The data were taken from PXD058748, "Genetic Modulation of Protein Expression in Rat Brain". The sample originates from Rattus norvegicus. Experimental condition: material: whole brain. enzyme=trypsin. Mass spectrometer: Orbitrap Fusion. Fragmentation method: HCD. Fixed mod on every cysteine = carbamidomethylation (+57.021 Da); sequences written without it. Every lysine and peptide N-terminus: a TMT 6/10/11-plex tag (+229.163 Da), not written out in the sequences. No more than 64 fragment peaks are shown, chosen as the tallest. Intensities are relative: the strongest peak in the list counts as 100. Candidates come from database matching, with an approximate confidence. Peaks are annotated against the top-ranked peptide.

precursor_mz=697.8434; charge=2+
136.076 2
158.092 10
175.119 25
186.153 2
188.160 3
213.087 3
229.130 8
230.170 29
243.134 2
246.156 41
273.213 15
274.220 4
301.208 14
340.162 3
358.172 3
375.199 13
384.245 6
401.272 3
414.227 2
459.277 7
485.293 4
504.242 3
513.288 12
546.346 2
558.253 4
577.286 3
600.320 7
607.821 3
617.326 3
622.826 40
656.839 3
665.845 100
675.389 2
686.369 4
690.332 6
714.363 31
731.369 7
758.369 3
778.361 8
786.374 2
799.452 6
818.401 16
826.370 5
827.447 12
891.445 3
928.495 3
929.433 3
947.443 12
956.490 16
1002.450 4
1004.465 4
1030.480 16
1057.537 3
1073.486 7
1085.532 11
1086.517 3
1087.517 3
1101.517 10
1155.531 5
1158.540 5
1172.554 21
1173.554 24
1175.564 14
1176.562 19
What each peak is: 158.09 y1-NH3 | 175.12 y1 | 229.13 y2-NH3 | 230.17 cleaved tag | 246.16 y2 | 273.21 a1 | 301.21 b1 | 358.17 y3-NH3 | 375.20 y3 | 384.25 b2-CH4SO | 504.24 y4 | 513.29 b3-CH4SO | 577.29 b3 | 600.32 b4-CH4SO | 617.33 y5 | 665.85 parent-CH4SO++ | 714.36 b5-CH4SO | 731.37 y6 | 778.36 b5 | 818.40 y7 | 827.45 b6-CH4SO | 891.45 b6 | 929.43 y8-H2O | 947.44 y8 | 956.49 b7-CH4SO | 1030.48 y9-CH4SO | 1085.53 b8-CH4SO
Top candidate: AM(ox)ESNLEEAR (99%)
PTMs: oxidation on M2
Formula: C53[13C]4H96N15[15N]O22S
Monoisotopic mass: 1393.6710 Da
Error: +0.9 ppm
Matched intensity: 64%
Cleavages seen: 9 of 9
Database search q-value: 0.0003
Organism: Rattus norvegicus
Precursor neutral mass: 1393.672 Da